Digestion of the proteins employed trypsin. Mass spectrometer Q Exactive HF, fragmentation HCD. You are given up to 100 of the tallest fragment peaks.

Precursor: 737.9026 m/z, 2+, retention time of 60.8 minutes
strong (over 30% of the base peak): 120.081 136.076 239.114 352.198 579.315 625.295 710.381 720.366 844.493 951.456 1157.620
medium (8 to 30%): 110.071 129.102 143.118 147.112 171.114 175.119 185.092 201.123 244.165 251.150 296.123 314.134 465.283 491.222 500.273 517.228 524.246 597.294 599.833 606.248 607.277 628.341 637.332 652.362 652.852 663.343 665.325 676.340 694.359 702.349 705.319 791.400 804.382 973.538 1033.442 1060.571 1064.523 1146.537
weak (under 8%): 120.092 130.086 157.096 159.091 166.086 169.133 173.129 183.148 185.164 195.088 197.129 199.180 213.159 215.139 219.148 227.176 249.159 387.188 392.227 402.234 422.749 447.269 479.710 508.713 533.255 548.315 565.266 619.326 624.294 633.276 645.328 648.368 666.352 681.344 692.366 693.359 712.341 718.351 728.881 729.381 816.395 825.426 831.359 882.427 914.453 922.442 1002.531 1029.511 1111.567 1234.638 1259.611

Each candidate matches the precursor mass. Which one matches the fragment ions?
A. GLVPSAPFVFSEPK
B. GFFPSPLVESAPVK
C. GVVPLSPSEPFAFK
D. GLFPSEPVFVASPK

D
Ion types: b and y; matched: 4 for A, 1 for B, 3 for C and 12 for D.

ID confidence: almost certain
Fragment matches:
  147.112 y1
  244.165 y2
  402.234 y4
  648.368 y6
  844.493 y8
  422.749 y8(2+)
  973.538 y9
  1060.571 y10
  1157.620 y11
  579.315 y11(2+)
  652.852 y12(2+)
  171.114 b2
  129.102 y1-18
  130.086 y1-17
  143.118 a2
  729.381 prec-17(2+)
  296.123 int. PSE-18
  314.134 int. PSE
  120.081 immonium F